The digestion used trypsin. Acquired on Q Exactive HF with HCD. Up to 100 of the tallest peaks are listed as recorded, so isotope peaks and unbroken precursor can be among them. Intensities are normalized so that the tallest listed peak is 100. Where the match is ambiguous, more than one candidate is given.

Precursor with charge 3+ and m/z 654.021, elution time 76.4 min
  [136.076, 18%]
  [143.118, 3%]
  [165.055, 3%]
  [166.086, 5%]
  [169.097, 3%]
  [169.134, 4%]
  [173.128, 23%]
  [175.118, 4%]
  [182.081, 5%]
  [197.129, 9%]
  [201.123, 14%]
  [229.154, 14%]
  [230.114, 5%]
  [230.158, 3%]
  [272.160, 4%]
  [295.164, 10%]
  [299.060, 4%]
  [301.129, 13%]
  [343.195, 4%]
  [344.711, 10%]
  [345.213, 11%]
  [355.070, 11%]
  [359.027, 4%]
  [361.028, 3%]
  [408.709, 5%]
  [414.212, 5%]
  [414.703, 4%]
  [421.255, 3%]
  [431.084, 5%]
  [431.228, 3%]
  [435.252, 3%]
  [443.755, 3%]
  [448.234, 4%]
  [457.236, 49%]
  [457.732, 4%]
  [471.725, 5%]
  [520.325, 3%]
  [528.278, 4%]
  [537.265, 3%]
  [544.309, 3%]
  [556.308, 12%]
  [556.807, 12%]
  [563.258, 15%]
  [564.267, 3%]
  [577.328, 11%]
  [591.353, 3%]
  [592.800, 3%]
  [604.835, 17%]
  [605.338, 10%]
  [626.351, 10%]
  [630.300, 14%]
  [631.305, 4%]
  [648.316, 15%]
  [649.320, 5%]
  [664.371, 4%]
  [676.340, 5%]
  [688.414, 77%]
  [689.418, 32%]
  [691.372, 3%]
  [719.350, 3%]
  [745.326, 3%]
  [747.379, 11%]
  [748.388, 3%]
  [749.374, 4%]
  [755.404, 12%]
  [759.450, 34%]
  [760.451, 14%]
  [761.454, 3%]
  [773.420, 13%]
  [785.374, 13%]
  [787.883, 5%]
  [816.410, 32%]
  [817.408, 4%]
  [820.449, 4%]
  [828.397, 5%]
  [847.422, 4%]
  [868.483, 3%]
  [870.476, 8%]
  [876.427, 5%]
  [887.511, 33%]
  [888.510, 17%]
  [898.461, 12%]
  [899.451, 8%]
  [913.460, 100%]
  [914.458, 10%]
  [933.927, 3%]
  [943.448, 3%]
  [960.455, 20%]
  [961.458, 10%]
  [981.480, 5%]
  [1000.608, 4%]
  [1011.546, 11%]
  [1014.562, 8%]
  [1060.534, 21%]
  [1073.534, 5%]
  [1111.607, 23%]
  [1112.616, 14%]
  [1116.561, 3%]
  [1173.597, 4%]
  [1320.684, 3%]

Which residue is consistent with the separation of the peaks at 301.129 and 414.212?
Delta = 113.083; match: leucine or isoleucine (L/I) (residue mass 113.084).

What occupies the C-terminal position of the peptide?
Arginine, symbol R.

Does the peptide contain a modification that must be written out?
No modifications to list.

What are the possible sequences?
YHLSFPTNIQAPAVVFR - high, 99%

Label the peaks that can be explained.
* 175.118 = y1
* 421.255 = y3
* 520.325 = y4
* 591.353 = y5
* 688.414 = y6
* 344.711 = y6 2+
* 759.450 = y7
* 887.511 = y8
* 1000.608 = y9
* 301.129 = b2
* 414.212 = b3
* 648.316 = b5
* 960.455 = b8
* 1073.534 = b9
* 537.265 = b9 2+
* 870.476 = y8-NH3
* 630.300 = b5-H2O
* 828.397 = b7-H2O
* 414.703 = b7-H2O 2+
* 943.448 = b8-NH3
* 471.725 = b8-H2O 2+
* 528.278 = b9-H2O 2+
* 592.800 = b10-NH3 2+
* 676.340 = b12-H2O 2+
* 136.076 = Imm-Y
* 631.305 = b5-H2O M+1
* 649.320 = b5 M+1
* 689.418 = y6 M+1
* 760.451 = y7 M+1
* 761.454 = y7 M+2
* 888.510 = y8 M+1
* 961.458 = b8 M+1

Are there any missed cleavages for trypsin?
None were missed.